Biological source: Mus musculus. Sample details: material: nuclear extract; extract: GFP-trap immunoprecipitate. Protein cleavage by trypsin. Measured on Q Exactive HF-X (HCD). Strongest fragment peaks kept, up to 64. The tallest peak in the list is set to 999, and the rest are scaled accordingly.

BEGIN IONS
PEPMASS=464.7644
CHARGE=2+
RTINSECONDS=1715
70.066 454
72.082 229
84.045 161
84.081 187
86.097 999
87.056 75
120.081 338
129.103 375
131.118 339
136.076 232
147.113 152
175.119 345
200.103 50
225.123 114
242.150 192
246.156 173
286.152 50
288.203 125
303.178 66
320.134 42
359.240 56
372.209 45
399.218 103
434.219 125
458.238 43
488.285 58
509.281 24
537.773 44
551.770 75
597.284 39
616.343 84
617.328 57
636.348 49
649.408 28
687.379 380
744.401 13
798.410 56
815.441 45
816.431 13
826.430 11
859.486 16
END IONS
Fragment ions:
m/z 175.119: y1 +R
m/z 246.156: y2 +A
m/z 359.240: y3 +I
m/z 488.285: y4 +E
m/z 616.343: y5 +Q
m/z 687.379: y6 +A
m/z 815.441: y7 +Q
m/z 242.150: b2 +LQ
m/z 798.410: y7-NH3
m/z 399.218: y7-H2O 2+
m/z 225.123: b2-NH3
m/z 200.103: int. QA
m/z 84.045: imm(E-H2O)
m/z 86.097: imm(L/I)
Likeliest peptide: LQAQEIAR
Certainty: 0.99
Modifications: none | Mass error: +0.5 ppm | Share of listed intensity explained: 46% | Bond coverage: 7 of 7 | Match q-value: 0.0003 | Observed mass: 927.514 Da